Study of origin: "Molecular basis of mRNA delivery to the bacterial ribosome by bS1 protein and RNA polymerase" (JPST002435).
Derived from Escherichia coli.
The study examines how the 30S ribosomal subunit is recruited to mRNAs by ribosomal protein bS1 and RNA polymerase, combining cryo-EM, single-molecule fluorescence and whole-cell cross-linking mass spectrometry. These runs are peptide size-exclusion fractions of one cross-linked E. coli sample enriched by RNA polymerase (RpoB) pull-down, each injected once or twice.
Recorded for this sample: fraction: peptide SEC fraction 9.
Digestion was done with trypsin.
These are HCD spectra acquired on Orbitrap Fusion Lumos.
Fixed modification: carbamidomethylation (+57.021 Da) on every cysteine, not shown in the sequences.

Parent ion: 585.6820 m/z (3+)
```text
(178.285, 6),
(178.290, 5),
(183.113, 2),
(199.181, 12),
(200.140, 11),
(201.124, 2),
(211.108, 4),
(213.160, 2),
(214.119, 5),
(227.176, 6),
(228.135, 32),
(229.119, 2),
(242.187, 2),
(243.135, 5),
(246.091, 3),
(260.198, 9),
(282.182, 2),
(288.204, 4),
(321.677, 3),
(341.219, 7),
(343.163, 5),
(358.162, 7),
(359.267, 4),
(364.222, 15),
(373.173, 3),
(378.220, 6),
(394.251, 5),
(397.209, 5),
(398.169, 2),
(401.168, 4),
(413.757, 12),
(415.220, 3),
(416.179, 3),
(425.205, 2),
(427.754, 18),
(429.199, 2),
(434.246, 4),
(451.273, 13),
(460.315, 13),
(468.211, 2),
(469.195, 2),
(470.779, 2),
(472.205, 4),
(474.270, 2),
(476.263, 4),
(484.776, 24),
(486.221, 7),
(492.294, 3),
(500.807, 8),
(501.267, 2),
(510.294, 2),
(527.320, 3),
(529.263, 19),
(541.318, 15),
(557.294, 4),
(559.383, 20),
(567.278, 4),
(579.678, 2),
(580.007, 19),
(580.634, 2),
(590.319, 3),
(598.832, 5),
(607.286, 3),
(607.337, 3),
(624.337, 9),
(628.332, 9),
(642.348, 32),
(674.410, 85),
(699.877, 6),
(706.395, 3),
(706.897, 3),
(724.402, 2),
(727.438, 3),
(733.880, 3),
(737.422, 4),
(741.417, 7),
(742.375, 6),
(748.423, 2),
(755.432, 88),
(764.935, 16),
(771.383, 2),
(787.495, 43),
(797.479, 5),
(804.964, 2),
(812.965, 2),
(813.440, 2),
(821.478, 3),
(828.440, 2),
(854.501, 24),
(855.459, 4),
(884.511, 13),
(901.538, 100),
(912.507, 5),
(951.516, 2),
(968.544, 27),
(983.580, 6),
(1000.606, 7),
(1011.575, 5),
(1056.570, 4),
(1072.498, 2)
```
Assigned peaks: 260.198: y2 +IK | 359.267: y3 +V | 460.315: y4 +T | 559.383: y5 +V | 674.410: y6 +D | 787.495: y7 +I | 394.251: y7++ | 901.538: y8 +N | 451.273: y8++ | 1000.606: y9 +V | 500.807: y9++ | 764.935: y14++ | 821.478: y15++ +L | 227.176: b2 +LL | 527.320: b5 +KDG | 642.348: b6 +D | 321.677: b6++ | 755.432: b7 +I | 378.220: b7++ | 854.501: b8 +V | 427.754: b8++ | 968.544: b9 +N | 484.776: b9++ | 541.318: b10++ +I | 598.832: b11++ +D | 748.423: b14++ +VTV | 804.964: b15++ +I | 242.187: y2-H2O | 884.511: y8-NH3 | 983.580: y9-NH3 | 492.294: y9-NH3++ | 812.965: y15-NH3++ | 510.294: b5-NH3 | 624.337: b6-H2O | 737.422: b7-H2O | 951.516: b9-NH3 | 476.263: b9-NH3++ | 590.319: b11-NH3++ | 199.181: a2 | 727.438: a7 | 579.678: prec-H2O+++ | 580.007: prec-NH3+++ | 183.113: internal VT-H2O | 200.140: internal NI-CO | 201.124: internal VT | 213.160: internal IV | 214.119: internal VN | 228.135: internal NI | 229.119: internal DI | 343.163: internal NID | 401.168: internal DGDI | 415.220: internal DVTV | 416.179: internal KDGD
Best hit: LLKDGDIVNIDVTVIK (confidence 99%)
Mass error: +3.0 ppm; Matched intensity: 77%; Bonds covered: 13 of 15